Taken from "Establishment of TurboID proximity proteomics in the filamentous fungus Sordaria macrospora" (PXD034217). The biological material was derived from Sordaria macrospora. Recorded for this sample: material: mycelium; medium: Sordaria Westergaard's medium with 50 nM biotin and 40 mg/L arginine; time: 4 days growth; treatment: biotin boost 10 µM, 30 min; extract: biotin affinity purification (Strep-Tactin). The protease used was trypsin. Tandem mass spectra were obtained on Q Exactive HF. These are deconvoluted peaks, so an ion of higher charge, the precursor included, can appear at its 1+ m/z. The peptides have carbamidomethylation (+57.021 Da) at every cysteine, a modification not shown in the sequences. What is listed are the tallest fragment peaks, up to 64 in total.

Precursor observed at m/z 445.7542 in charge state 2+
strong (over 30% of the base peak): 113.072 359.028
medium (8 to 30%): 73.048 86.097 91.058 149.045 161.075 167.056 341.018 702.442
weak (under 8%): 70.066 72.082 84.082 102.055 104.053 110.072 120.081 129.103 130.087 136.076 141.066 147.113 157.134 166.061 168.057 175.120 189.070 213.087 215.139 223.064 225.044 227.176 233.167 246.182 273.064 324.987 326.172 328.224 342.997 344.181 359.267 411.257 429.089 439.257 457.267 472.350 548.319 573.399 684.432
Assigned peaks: y_1 (147.113), y_2 (246.182), y_3 (359.267), y_4 (472.350), y_5 (573.399), y_6 (702.442), b_2 (189.070), y_1-H2O (129.103), y_1-NH3 (130.087), y_6-H2O (684.432), a_2 (161.075), internal ETL-H2O (326.172), internal TLL (328.224), internal ETL (344.181), internal ETLL (457.267), imm V (72.082), imm K-NH3 (84.082), imm L/I (86.097), imm E (102.055), imm M (104.053)
ID: GMETLLVK (confidence 0.99)
Modifications: none
Theoretical neutral mass: 889.4943 Da
Cleavages seen: 6 of 7
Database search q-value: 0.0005
Taxon: Sordaria macrospora
Observed mass: 889.494 Da
Order not fixed by the main ion series: G1-M2